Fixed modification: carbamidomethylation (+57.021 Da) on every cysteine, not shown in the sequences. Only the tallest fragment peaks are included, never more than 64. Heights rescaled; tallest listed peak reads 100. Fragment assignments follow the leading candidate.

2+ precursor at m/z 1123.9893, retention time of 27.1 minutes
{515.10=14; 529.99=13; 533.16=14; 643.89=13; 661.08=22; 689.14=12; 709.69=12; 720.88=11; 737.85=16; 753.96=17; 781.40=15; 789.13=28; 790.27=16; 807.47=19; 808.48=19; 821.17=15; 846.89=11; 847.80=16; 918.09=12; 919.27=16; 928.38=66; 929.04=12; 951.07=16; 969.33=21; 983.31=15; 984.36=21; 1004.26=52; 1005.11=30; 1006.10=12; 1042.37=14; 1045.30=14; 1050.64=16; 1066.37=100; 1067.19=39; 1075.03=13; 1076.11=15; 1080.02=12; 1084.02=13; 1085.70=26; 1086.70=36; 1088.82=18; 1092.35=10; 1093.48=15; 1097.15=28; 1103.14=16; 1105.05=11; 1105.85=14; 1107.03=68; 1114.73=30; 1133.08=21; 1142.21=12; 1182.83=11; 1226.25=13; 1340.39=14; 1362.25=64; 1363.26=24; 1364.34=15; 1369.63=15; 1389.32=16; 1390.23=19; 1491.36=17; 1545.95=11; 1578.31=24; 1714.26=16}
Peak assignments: 1066.37 [y17++]; 928.38 [y15++]; 1362.25 [y11]; 1004.26 [y8]; 1005.11 [y8 isotope]; 1114.73 [p-H2O++]; 1097.15 [b9-NH3]; 789.13 [y6]; 1363.26 [y11 isotope]; 1578.31 [y13]; 661.08 [y5]; 1133.08 [y9]; 1491.36 [y12]; 737.85 [b6-H2O]; 790.27 [y6 isotope]; 1714.26 [b14]; 533.16 [y4]; 1226.25 [b10-NH3]; 846.89 [y14++]
Call: DFEYNSETQESQKQEQEK
Confidence in the match: 99%
Modifications: none | Formula: C93H139N25O40 | Monoisotopic mass: 2245.9611 Da | Mass error: +1.3 ppm | Backbone bonds with an ion: 11 of 17 | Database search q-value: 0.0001 | Order taken from the database: F2-E3, T8-Q9, S11-Q12, E15-K18

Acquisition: Digestion: trypsin. Acquired with CID fragmentation. Fragment m/z values are accurate only to about 0.5.